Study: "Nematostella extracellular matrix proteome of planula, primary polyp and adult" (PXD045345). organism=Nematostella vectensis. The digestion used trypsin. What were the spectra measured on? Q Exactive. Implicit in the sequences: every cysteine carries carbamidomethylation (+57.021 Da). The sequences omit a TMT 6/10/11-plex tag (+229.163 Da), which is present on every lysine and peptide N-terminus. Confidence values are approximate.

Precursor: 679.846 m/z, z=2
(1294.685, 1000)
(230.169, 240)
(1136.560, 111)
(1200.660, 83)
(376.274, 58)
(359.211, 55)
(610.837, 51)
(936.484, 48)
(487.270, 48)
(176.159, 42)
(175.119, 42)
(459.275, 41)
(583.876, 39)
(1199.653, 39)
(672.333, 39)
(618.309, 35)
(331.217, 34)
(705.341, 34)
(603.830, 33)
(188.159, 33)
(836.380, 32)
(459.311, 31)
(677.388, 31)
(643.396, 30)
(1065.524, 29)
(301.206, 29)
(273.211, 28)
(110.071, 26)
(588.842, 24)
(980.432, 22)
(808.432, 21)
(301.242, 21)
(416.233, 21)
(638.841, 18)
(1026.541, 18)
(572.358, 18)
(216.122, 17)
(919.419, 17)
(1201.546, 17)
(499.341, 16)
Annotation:
- intact tag, 230.17
- a1, 331.22
- b1, 359.21
- y1, 376.27
- b2, 416.23
- a3, 459.28
- y2-CH4SO, 459.31
- b3, 487.27
- b4, 618.31
- b5, 705.34
- b6, 836.38
- b7-CH4SO, 919.42
- y7-CH4SO, 936.48
ID: EGAMSMM[Oxidation]K (confidence 85%) / EGAMSM[Oxidation]MK (confidence 5%)
These differ only in where the modification sits.
Modified residues: oxidation on M7
Chemical formula: C50[13C]8H101N11[15N]2O17S3
Monoisotopic mass: 1357.6810 Da
Explained intensity: 27%
Backbone bonds with an ion: 7 of 7
Protein match: ADP/ATP translocase (NEMVEDRAFT_v1g246069, A7SLQ2)
Residues whose order the peaks leave open: none